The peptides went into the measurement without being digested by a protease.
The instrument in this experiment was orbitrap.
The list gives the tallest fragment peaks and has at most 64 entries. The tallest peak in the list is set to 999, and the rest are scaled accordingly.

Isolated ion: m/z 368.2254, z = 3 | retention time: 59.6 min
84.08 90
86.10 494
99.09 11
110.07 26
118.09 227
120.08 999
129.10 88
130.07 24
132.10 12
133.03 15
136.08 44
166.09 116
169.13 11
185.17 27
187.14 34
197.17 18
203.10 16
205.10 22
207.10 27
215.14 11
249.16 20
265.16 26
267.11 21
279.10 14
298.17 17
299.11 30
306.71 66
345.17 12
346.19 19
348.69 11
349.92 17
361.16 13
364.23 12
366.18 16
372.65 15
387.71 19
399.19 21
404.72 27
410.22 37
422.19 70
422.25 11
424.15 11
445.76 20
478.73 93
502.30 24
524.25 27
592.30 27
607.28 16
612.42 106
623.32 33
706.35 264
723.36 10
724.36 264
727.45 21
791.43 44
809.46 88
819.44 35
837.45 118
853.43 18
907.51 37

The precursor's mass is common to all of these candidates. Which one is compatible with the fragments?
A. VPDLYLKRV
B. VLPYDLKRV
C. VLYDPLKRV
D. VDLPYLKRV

The answer is C. b and y ions matched to peaks: 2 for A, 3 for B, 7 for C and 2 for D.

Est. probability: 98%
Peak annotations:
| m/z | ion |
|---|---|
| 118.09 | y1 |
| 612.42 | y5 |
| 306.71 | y5^2 |
| 727.45 | y6 |
| 364.23 | y6^2 |
| 445.76 | y7^2 |
| 502.30 | y8^2 |
| 185.17 | a2 |
| 84.08 | Imm-K-NH3 |
| 86.10 | Imm-L/I |
| 136.08 | Imm-Y |
Further peaks fit a co-eluting peptide: KEHEVTIFV [z=3] - y2 265.16, b4 524.25, b5 623.32, b6 724.36, b7 837.45